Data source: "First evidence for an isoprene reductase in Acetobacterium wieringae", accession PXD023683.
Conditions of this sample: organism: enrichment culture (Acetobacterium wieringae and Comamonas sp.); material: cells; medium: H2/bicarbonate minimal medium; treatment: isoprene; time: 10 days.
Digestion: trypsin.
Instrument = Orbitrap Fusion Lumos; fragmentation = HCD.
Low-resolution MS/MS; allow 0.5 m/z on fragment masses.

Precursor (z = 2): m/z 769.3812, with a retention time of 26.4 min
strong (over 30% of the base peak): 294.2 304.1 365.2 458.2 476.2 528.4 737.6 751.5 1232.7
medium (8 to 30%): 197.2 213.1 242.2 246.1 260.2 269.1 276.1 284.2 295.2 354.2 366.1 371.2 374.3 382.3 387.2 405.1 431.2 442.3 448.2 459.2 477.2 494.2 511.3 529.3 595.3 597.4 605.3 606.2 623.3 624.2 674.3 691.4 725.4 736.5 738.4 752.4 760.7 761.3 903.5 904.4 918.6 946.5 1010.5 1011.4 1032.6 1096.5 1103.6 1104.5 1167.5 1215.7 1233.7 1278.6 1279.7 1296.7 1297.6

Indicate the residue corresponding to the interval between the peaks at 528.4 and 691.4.
Gap of 163.0 observed, consistent with residue mass 163.1 for tyrosine (Y).

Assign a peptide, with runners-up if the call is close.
{"KIEAEM(+15.99)EYPGNIK": 0.99}

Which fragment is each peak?
260.2 y2
374.3 y3
431.2 y4
528.4 y5
691.4 y6
1096.5 y9
1167.5 y10
1296.7 y11
242.2 b2
371.2 b3
442.3 b4
1010.5 b8
1278.6 b11
511.3 y5-NH3
354.2 b3-NH3
760.7 prec-H2O++
529.3 y5 isotope
1279.7 b11 isotope
1297.6 y11 isotope

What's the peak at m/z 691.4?
The ion observed at m/z 691.4 is y6. It represents the last 6 residues (YPGNIK), charge 1+.

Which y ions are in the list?
y2, y3, y4, y5, y6, y9, y10 and y11.